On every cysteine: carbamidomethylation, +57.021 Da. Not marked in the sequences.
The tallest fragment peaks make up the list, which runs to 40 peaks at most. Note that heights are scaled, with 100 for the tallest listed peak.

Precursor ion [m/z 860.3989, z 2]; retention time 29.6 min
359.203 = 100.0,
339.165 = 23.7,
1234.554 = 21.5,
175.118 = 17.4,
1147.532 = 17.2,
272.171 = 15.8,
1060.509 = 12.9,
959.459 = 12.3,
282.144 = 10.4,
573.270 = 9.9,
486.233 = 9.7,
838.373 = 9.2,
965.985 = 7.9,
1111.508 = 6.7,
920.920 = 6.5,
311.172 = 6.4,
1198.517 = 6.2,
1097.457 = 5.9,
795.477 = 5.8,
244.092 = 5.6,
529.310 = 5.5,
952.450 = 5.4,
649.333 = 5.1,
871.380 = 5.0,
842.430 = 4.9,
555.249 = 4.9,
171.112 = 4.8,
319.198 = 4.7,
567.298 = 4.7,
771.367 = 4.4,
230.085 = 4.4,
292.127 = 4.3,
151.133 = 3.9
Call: [Gln->pyro-Glu]-QGLGFSSTSNNDAVPSR - 0.99
Molecular formula: C71H110N22O28
Theoretical neutral mass: 1718.7860 Da
Mass error: -1.6 ppm
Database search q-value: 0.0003
Protein match: Serine/arginine-rich splicing factor 4 isoform X1 (LOC104247398, A0A1U7YIE5)
Location: 25-41
Neutral mass: 1718.783 Da
Residues whose order the peaks leave open: Q1-L3, S9-D12, A13-V14, P15-S16
Assigned peaks: y(1) 175.118; y(3) 359.203; y(5) 529.310; y(9) 959.459; y(10) 1060.509; y(11) 1147.532; y(12) 1234.554; b(3) 282.144; b(4) 339.165; b(5) 486.233; b(6) 573.270; b(6)-H2O 555.249; a(4) 311.172; internal GL 171.112; internal GFS 292.127

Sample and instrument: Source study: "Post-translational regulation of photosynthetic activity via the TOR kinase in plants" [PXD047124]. Sample origin: Nicotiana benthamiana. Sample conditions: material: leaf. Proteins were proteolysed with trypsin. Mass spectrometer: Q Exactive. Fragmentation method: HCD.